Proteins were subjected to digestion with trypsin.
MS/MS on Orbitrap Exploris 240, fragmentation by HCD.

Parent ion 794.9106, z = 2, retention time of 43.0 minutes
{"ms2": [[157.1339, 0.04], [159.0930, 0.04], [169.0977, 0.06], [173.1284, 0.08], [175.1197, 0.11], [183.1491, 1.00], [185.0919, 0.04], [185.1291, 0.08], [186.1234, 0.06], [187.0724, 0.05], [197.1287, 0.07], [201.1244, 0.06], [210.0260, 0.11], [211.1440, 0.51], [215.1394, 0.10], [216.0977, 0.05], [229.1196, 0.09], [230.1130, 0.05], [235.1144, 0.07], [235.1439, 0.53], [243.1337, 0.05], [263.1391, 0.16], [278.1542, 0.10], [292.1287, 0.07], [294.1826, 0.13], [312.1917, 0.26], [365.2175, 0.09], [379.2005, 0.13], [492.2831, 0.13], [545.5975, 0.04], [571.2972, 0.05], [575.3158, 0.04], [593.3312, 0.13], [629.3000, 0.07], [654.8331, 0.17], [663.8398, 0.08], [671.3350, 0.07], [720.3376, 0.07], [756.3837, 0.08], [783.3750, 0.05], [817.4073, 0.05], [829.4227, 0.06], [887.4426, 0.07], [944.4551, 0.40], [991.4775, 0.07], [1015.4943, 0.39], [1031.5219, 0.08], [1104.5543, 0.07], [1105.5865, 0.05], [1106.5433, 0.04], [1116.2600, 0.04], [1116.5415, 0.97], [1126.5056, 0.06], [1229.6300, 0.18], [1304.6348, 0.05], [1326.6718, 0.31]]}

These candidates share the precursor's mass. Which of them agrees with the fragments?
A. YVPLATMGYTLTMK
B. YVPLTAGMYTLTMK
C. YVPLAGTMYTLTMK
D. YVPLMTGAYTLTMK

B
Matched b and y fragment ions: 11 for A, 13 for B, 11 for C and 10 for D.

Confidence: 99%
Ion assignments:
* 183.15 = internal PL-CO
* 1116.54 = y10
* 235.14 = a2
* 211.14 = internal PL
* 944.46 = y8
* 1015.49 = y9
* 1326.67 = y12
* 312.19 = internal PLT
* 1229.63 = y11
* 654.83 = y12-H2O++
* 263.14 = b2
* 593.33 = y5
* 379.20 = y3
* 294.18 = internal PLT-H2O
* 492.28 = y4
* 215.14 = internal LT
* 278.15 = y2
* 663.84 = y12++
* 756.38 = y6
* 887.44 = y7
* 197.13 = internal VP
* 230.11 = internal TAG
* 575.32 = y5-H2O